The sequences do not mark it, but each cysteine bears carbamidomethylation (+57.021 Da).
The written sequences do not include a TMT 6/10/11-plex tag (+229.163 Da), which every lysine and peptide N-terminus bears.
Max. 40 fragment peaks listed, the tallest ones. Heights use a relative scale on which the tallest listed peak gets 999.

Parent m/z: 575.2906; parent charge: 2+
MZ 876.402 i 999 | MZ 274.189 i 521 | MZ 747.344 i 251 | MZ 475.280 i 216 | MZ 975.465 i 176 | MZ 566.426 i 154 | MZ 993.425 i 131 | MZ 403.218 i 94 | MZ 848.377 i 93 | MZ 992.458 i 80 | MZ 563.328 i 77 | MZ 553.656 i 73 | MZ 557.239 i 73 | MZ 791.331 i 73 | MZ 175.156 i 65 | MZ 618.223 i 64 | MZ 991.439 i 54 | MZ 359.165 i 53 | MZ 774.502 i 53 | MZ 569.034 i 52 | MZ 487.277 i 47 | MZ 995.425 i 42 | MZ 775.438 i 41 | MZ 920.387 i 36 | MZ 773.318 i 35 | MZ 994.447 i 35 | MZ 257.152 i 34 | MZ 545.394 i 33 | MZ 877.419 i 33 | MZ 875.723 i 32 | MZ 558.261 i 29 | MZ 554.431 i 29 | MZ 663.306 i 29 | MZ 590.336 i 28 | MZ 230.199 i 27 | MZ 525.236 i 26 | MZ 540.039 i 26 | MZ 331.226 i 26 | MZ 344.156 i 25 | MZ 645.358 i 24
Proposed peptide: EQMEEVR
Reliability: 0.95
PTMs: only the fixed ones
Molecular formula: C44[13C]4H81N12[15N]O17S
Theoretical neutral mass: 1148.5699 Da
Precursor mass error: -2.8 ppm
Intensity explained: 56%
Neutral mass: 1148.567 Da
Stretches of unproven order: E1-Q2, M3-E4
Labelled peaks:
MZ 876.402 i 999 assignment b5 | MZ 274.189 i 521 assignment y2 | MZ 747.344 i 251 assignment b4 | MZ 475.280 i 216 assignment ? | MZ 975.465 i 176 assignment b6 | MZ 566.426 i 154 assignment ? | MZ 993.425 i 131 assignment ? | MZ 403.218 i 94 assignment y3 | MZ 848.377 i 93 assignment ? | MZ 992.458 i 80 assignment ? | MZ 563.328 i 77 assignment ? | MZ 553.656 i 73 assignment ? | MZ 557.239 i 73 assignment ? | MZ 791.331 i 73 assignment ? | MZ 175.156 i 65 assignment ? | MZ 618.223 i 64 assignment ? | MZ 991.439 i 54 assignment ? | MZ 359.165 i 53 assignment ? | MZ 774.502 i 53 assignment ? | MZ 569.034 i 52 assignment ? | MZ 487.277 i 47 assignment b2 | MZ 995.425 i 42 assignment ? | MZ 775.438 i 41 assignment ? | MZ 920.387 i 36 assignment ? | MZ 773.318 i 35 assignment ? | MZ 994.447 i 35 assignment ? | MZ 257.152 i 34 assignment y2-NH3 | MZ 545.394 i 33 assignment ? | MZ 877.419 i 33 assignment b5 13C | MZ 875.723 i 32 assignment ? | MZ 558.261 i 29 assignment ? | MZ 554.431 i 29 assignment ? | MZ 663.306 i 29 assignment y5 | MZ 590.336 i 28 assignment a3 | MZ 230.199 i 27 assignment ? | MZ 525.236 i 26 assignment ? | MZ 540.039 i 26 assignment ? | MZ 331.226 i 26 assignment a1 | MZ 344.156 i 25 assignment ? | MZ 645.358 i 24 assignment ?

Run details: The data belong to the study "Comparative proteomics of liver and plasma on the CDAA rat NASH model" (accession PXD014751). The sample analysed here came from Rattus norvegicus. Sample details: strain: Han Wistar (RjHan:WI); time: 12 weeks on diet; diet: CDAA and CSAA animals mixed in one TMT plex. The digesting enzyme was trypsin. Tandem mass spectra were obtained on Orbitrap Fusion Lumos by means of CID fragmentation.